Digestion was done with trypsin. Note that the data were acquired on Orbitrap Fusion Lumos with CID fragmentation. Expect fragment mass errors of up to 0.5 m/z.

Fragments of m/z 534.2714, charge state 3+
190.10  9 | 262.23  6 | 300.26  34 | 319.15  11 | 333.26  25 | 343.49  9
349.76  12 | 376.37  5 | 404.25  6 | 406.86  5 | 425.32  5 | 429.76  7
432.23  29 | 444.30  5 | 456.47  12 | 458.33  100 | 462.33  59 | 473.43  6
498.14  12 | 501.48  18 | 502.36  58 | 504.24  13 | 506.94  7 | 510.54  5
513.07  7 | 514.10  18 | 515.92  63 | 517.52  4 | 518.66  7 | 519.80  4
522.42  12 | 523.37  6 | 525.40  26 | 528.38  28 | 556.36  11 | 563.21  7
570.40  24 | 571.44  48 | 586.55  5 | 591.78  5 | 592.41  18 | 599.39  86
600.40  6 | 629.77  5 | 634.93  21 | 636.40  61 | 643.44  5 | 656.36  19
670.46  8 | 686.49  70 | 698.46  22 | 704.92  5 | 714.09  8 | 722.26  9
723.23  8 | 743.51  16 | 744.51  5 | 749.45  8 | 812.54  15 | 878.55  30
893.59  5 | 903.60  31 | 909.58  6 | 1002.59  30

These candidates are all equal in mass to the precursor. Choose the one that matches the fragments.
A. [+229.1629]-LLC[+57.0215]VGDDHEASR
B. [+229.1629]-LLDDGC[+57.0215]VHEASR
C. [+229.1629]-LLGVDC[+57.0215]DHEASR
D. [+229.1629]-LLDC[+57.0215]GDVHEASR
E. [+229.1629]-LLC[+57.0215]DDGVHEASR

The peptide is [+229.1629]-LLDDGC[+57.0215]VHEASR (B).

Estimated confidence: 99%
Interpreted peaks:
262.23: y2
300.26: y5^2
333.26: y3
343.49: b1
349.76: y6^2
429.76: y7^2
444.30: y4-H2O
456.47: b2
458.33: y8^2
462.33: y4
506.94: y9-H2O^2
515.92: y9^2
528.38: p-H2O^3
570.40: b8^2
571.44: b3
599.39: y5
600.40: y5 M+1
629.77: y11^2
634.93: b9^2
670.46: b10^2
686.49: b4
698.46: y6
704.92: b11-H2O^2
714.09: b11^2
743.51: b5
744.51: b5 M+1
903.60: b6
1002.59: b7